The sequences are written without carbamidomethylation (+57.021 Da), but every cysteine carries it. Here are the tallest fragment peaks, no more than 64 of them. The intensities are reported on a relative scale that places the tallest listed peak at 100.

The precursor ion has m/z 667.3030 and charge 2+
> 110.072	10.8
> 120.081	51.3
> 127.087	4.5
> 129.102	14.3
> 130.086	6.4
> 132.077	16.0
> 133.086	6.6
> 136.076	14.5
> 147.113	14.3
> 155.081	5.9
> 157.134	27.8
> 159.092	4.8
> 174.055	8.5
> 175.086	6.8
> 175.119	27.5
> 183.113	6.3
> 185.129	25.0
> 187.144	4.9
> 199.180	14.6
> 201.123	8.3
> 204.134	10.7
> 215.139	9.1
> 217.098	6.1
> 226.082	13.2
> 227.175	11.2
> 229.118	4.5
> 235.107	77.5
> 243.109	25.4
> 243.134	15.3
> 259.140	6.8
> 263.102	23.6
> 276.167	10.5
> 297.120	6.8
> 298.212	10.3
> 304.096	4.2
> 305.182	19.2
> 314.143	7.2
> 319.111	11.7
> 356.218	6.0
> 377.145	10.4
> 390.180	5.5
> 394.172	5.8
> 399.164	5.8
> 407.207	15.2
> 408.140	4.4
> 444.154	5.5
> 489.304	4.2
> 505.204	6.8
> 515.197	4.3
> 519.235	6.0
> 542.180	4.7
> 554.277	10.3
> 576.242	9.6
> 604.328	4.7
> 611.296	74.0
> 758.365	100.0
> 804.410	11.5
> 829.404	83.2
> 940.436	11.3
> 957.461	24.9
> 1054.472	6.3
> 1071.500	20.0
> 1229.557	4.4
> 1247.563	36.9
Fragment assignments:
  175.119 y_1
  276.167 y_2
  407.207 y_3
  554.277 y_4
  611.296 y_5
  758.365 y_6
  829.404 y_7
  957.461 y_8
  1071.500 y_9
  263.102 b_2
  377.145 b_3
  505.204 b_4
  576.242 b_5
  259.140 y_2-NH3
  390.180 y_3-NH3
  940.436 y_8-NH3
  1054.472 y_9-NH3
  235.107 a_2
  243.109 internal-NQ
  314.143 internal-NQA
  120.081 imm(F)
Proposed sequence: DFNQAFGFMTR (very strong)
Chemical formula: C60H84N16O17S
Precursor error: -0.5 ppm
Explained intensity: 59%
Backbone bonds with an ion: 9 of 10
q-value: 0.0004
Observed mass: 1332.591 Da
Order not fixed by the main ion series: D1-F2

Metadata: The study's record names Spodoptera frugiperda and Trichoplusia ni. Peptides were produced with trypsin as the protease. Multiply charged fragments may be listed at their singly charged m/z, since the data were charge-deconvoluted.